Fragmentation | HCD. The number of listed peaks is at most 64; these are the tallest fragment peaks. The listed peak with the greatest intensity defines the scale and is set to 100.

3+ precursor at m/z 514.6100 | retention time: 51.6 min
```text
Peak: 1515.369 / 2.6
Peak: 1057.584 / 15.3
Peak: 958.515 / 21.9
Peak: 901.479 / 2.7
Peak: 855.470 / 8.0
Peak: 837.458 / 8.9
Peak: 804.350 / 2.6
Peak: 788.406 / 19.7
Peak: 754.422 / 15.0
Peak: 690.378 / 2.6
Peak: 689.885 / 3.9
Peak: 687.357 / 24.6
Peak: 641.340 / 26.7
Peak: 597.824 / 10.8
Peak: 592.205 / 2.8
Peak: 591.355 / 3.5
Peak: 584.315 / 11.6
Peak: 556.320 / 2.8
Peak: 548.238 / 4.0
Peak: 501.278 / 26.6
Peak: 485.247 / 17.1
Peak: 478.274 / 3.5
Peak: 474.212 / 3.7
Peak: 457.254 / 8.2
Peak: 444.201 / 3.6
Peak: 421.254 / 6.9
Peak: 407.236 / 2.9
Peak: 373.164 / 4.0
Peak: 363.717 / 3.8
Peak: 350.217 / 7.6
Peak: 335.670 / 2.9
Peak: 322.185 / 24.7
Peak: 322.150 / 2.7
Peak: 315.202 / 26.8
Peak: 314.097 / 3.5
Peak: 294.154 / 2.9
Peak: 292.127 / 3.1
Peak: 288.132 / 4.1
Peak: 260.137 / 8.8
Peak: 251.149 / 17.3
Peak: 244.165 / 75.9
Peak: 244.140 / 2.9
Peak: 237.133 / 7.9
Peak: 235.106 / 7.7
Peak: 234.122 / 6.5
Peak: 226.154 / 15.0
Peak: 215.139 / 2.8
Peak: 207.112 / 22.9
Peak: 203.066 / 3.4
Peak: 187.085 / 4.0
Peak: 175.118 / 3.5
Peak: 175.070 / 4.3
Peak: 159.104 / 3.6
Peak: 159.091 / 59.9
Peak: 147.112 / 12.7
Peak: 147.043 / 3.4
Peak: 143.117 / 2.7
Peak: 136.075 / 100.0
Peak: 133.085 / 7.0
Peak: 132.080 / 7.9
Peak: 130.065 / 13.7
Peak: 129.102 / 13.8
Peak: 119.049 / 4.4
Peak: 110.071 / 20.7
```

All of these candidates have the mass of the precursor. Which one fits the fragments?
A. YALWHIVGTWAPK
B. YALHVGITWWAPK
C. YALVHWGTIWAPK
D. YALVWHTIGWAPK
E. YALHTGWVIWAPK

B; YALHVGITWWAPK.

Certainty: 99%
Ions assigned: [(110.071, "imm. H"), (129.102, "y1-H2O"), (136.075, "imm. Y"), (147.112, "y1"), (159.091, "imm. W"), (207.112, "a2"), (215.139, "int. IT"), (226.154, "y2-H2O"), (234.122, "b4-H2O²⁺"), (235.106, "b2"), (237.133, "int. HV"), (244.165, "y2"), (251.149, "y4²⁺"), (260.137, "int. TW-CO"), (288.132, "int. TW"), (294.154, "int. HVG"), (315.202, "y3"), (322.185, "int. ALH"), (335.670, "y5-NH3²⁺"), (350.217, "int. LHV"), (373.164, "int. WW"), (407.236, "int. LHVG"), (421.254, "int. ALHV"), (444.201, "int. WWA"), (457.254, "a4"), (474.212, "int. TWW"), (485.247, "b4"), (501.278, "y4"), (556.320, "a5"), (584.315, "b5"), (597.824, "y10²⁺"), (641.340, "b6"), (687.357, "y5"), (689.885, "y12²⁺"), (754.422, "b7"), (788.406, "y6"), (837.458, "b8-H2O"), (855.470, "b8"), (901.479, "y7"), (958.515, "y8"), (1057.584, "y9")]